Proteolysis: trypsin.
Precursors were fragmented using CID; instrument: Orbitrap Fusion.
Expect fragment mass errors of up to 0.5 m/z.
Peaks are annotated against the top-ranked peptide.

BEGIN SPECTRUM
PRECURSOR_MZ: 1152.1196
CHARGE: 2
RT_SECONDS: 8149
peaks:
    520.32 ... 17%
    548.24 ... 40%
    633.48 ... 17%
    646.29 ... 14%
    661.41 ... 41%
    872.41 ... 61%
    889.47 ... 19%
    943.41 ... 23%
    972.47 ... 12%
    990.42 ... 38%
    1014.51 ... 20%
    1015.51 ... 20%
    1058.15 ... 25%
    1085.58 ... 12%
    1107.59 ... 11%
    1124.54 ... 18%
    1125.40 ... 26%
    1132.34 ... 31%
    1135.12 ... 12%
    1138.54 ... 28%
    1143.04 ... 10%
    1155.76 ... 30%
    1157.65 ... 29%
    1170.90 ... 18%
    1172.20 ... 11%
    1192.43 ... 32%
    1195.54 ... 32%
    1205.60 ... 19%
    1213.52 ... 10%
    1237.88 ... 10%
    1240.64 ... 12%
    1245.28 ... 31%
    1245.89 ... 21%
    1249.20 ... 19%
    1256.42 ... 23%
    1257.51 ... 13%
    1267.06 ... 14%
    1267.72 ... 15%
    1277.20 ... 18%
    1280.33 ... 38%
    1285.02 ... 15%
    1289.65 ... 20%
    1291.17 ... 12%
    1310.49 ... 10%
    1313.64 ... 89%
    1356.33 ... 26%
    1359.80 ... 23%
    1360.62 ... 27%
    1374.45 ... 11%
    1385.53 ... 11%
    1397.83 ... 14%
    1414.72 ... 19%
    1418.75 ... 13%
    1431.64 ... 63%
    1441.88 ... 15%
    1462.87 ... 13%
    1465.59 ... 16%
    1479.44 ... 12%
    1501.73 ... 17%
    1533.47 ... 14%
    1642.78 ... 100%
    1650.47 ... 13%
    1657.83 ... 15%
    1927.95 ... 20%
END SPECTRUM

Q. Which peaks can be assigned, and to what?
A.
- y4, 646.29
- y6, 872.41
- y7, 943.41
- y8, 1014.51
- y9, 1085.58
- y11, 1313.64
- y12, 1414.72
- y14, 1642.78
- b4, 548.24
- b5, 661.41
- b7, 889.47
- b8, 990.42
- b11, 1289.65
- b12, 1360.62
- b13, 1431.64
- b15, 1657.83
- b18, 1927.95
- b8-H2O, 972.47
- a4, 520.32
- precursor-H2O²⁺, 1143.04

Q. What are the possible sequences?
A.
* (tmt)-GGGFLPMTPMAAAPEGNVK(tmt), 0.99